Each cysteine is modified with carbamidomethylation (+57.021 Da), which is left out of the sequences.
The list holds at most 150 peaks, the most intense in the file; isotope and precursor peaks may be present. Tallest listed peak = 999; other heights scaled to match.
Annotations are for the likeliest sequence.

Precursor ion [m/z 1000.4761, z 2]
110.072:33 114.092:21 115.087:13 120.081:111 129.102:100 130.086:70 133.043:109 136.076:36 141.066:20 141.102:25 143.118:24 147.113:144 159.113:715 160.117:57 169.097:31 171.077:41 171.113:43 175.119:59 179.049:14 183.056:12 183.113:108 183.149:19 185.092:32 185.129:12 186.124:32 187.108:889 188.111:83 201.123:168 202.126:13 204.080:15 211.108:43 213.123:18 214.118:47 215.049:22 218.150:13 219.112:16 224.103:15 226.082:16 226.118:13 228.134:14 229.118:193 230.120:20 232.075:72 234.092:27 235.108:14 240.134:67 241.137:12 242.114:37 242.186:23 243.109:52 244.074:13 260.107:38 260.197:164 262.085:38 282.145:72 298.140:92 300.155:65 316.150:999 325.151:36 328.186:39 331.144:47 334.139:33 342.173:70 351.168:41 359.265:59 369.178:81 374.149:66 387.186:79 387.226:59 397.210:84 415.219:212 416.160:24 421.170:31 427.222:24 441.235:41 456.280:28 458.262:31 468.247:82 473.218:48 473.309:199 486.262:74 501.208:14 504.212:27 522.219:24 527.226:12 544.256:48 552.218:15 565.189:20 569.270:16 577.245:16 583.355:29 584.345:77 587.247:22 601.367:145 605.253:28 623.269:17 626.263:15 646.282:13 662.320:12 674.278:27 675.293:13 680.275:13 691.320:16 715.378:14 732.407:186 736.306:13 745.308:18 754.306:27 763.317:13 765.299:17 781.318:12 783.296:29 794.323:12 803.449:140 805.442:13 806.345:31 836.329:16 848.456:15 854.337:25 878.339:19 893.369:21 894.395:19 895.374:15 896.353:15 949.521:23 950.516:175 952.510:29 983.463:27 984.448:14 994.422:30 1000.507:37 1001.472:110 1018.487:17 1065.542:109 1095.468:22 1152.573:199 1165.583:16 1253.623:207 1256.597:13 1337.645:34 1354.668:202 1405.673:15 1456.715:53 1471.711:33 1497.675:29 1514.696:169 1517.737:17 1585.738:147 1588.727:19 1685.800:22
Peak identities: 147.11 (y1 +K), 260.20 (y2 +L), 359.27 (y3 +V), 473.31 (y4 +N), 601.37 (y5 +Q), 732.41 (y6 +M), 803.45 (y7 +A), 950.52 (y8 +F), 1065.54 (y9 +D), 1152.57 (y10 +S), 1253.62 (y11 +T), 1354.67 (y12 +T), 1514.70 (y13 +C), 1585.74 (y14 +A), 187.11 (b2 +SV), 316.15 (b3 +E), 415.22 (b4 +V), 646.28 (b6 +AC), 129.10 (y1-H2O), 130.09 (y1-NH3), 242.19 (y2-H2O), 456.28 (y4-NH3), 584.35 (y5-NH3), 715.38 (y6-NH3), 1337.65 (y12-NH3), 1497.68 (y13-NH3), 169.10 (b2-H2O), 298.14 (b3-H2O), 397.21 (b4-H2O), 468.25 (b5-H2O), 159.11 (a2), 387.23 (a4), 143.12 (internal VA-CO), 171.11 (internal VA), 186.12 (internal NV-CO), 201.12 (internal VE-CO), 204.08 (internal AC-CO), 211.11 (internal VE-H2O), 214.12 (internal NV), 219.11 (internal FA), 229.12 (internal VE), 232.08 (internal AC), 234.09 (internal CT-CO), 243.11 (internal QN), 244.07 (internal CT-H2O), 260.11 (internal MQ), 262.09 (internal CT), 282.15 (internal EVA-H2O), 300.16 (internal EVA), 328.19 (internal VEV), 331.14 (internal VAC), 334.14 (internal DFA), 374.15 (internal MQN), 421.17 (internal SDFA), 473.22 (internal MQNV), 120.08 (imm. F), 133.04 (imm. C(cam)), 160.12 (a2 iso1), 188.11 (b2 iso1), 202.13 (internal VE-CO iso1), 230.12 (internal VE iso1)
Peptide: SVEVACTTSDFAMQNVLK [99%]
Mass error: -0.7 ppm
Matched intensity: 76%
Bond coverage: 16 of 17
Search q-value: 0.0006
Organism: Spodoptera frugiperda
Residues the ladder does not order: S1-V2

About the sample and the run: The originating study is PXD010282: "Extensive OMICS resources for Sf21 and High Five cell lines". Organisms in this study: Spodoptera frugiperda and Trichoplusia ni. Experimental condition: strain: Sf21; material: cells; extract: tryptic peptides, high pH reversed-phase prefractionated; method: MaxQuant Andromeda peak list, HCD FTMS. Digestion protease: trypsin. Where isotope peaks gave a fragment's charge, it was converted to its singly charged m/z.